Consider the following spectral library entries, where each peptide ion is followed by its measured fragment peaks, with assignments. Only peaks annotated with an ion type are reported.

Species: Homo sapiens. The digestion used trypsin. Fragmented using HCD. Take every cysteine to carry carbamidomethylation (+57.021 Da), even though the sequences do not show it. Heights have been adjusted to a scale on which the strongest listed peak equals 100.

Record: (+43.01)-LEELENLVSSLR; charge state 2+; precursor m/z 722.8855
[102.056, 6] E immonium;
[129.102, 56] a1;
[157.097, 52] b1;
[175.119, 20] y1;
[215.139, 15] int(EL-CO);
[225.123, 3] int(EL-H2O);
[241.082, 3] int(EE-H2O);
[243.134, 27] int(EL);
[244.093, 3] int(EN);
[259.092, 30] int(EE);
[286.140, 44] b2;
[288.203, 3] y2;
[354.167, 7] int(EEL-H2O);
[357.177, 7] int(LEN);
[372.177, 31] int(EEL);
[375.234, 20] y3;
[387.184, 2] a3;
[415.182, 56] b3;
[462.267, 74] y4;
[501.220, 3] int(EELE);
[528.265, 19] b4;
[561.336, 54] y5;
[657.309, 7] b5;
[674.420, 24] y6;
[771.440, 3] y7-NH3;
[788.461, 63] y7;
[867.408, 3] b7-NH3;
[884.434, 18] b7;
[899.494, 3] y8-H2O;
[900.476, 14] y8-NH3;
[917.504, 100] y8;
[1013.561, 3] y9-NH3;
[1030.589, 53] y9;
[1142.613, 8] y10-NH3;
[1159.630, 30] y10;
[1271.643, 6] y11-NH3;
[1288.670, 18] y11
Est. probability: 0.99

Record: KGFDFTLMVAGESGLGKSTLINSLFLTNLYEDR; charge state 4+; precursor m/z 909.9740
[120.081, 31] F immonium;
[136.076, 6] Y immonium;
[175.119, 17] y1;
[184.072, 6] int(NS-H2O);
[187.144, 11] int(TL-CO);
[202.082, 5] int(NS);
[215.140, 6] int(TL);
[233.165, 14] int(LF-CO);
[261.159, 10] int(LF);
[290.146, 12] y2;
[297.156, 5] int(INS-H2O);
[315.167, 5] int(INS);
[419.188, 18] y3;
[582.252, 52] y4;
[585.794, 6] y9++;
[695.337, 25] y5;
[785.411, 23] b23+++;
[809.385, 59] y6;
[893.402, 14] y7-NH3;
[940.461, 34] b8;
[963.986, 5] b19++;
[1012.017, 12] b20-NH3++;
[1020.535, 38] b20++;
[1021.524, 30] b9-H2O;
[1023.512, 59] y8;
[1039.528, 29] b9;
[1077.077, 15] b21++;
[1077.571, 28] b21++ 13C;
[1110.554, 22] b10;
[1152.558, 9] y9-H2O;
[1153.568, 14] y9-NH3;
[1167.578, 6] b11;
[1168.591, 32] b23-H2O++;
[1170.583, 100] y9;
[1177.598, 15] b23++;
[1296.634, 12] b12;
[1299.685, 5] y24++;
[1370.699, 6] y11
Est. probability: 0.99

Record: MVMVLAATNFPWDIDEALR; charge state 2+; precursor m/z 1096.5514
[120.081, 2] F immonium;
[175.119, 6] y1;
[203.121, 18] a2;
[231.117, 43] b2;
[284.199, 2] int(VLA);
[288.204, 4] y2;
[330.182, 11] int(VMV);
[344.199, 14] int(MVL);
[359.239, 13] y3;
[362.157, 53] b3;
[415.236, 11] int(MVLA);
[433.227, 12] a4;
[443.270, 5] int(VMVL);
[461.225, 28] b4;
[470.277, 5] y4-H2O;
[471.263, 3] y4-NH3;
[488.285, 25] y4;
[574.305, 11] b5;
[603.307, 22] y5;
[645.346, 19] b6;
[716.391, 29] b7;
[799.424, 4] b8-H2O;
[831.423, 8] y7;
[1078.543, 13] b10;
[1114.556, 100] y9;
[1261.620, 36] y10;
[1375.668, 33] y11;
[1476.708, 44] b13;
[1547.746, 37] y13;
[1618.773, 26] y14;
[1731.869, 14] y15
Est. probability: 0.99